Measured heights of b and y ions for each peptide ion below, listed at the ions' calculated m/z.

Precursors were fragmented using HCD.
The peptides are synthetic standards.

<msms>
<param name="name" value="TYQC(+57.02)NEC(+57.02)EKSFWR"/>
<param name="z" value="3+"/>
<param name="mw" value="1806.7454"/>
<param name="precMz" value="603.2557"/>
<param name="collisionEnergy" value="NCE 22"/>
<mz>175.119 265.118 362.200 393.177 506.737 508.267 553.208 571.258 595.299 628.280 708.295 723.394 772.324 853.856</mz>
<i>16 195 17 29 28 7 6 16 32 69 393 9 999 48</i>
<ann>"y1" "b2" "y5²⁺" "b3" "y7²⁺" "y3" "b4" "y8²⁺" "y4" "y9²⁺" "y10²⁺" "y5" "y11²⁺" "y12²⁺"</ann>
</msms>

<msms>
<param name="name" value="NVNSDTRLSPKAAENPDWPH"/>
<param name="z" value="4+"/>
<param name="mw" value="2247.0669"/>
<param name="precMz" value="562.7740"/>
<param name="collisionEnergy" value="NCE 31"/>
<mz>156.077 214.119 253.130 326.148 328.162 383.169 421.204 439.209 447.691 573.625 611.967 631.302 640.978 642.339 651.289 678.992 698.340 712.015 742.379 765.331 799.400 859.934 894.374 965.411 987.485 1036.448</mz>
<i>576 305 866 307 33 24 22 210 8 327 18 71 165 13 466 999 15 93 31 118 175 15 60 77 21 63</i>
<ann>"y1" "b2" "y2" "y5²⁺" "b3" "y6²⁺" "y11³⁺" "y3" "y7²⁺" "y15³⁺" "y16³⁺" "y11²⁺" "y17³⁺" "b12²⁺" "y5" "y18³⁺" "b19³⁺" "y19³⁺" "b14²⁺" "y6" "b15²⁺" "y15²⁺" "y7" "y8" "b9" "y9"</ann>
</msms>

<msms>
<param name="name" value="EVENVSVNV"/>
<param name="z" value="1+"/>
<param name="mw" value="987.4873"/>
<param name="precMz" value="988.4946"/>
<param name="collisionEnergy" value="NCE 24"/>
<mz>232.129 358.161 418.230 472.204 517.298 571.272 631.341 658.304 757.373 760.384 871.416</mz>
<i>72 35 80 260 91 999 76 322 387 63 216</i>
<ann>"y2" "b3" "y4" "b4" "y5" "b5" "y6" "b6" "b7" "y7" "b8"</ann>
</msms>

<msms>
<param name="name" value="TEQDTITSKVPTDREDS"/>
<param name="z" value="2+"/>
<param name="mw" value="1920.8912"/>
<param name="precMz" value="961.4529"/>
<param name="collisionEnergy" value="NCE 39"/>
<mz>106.050 231.098 359.156 474.183 506.221 575.231 621.247 688.315 722.295 789.362 819.348 846.408 918.416 1046.511 1103.558 1133.543 1234.591 1347.675 1448.723 1563.750</mz>
<i>7 322 149 153 517 134 62 19 52 15 999 8 287 169 36 251 426 107 53 53</i>
<ann>"y1" "b2" "b3" "b4" "y4" "b5" "y5" "b6" "y6" "b7" "y7" "y15²⁺" "y8" "y9" "b10" "y10" "y11" "y12" "y13" "y14"</ann>
</msms>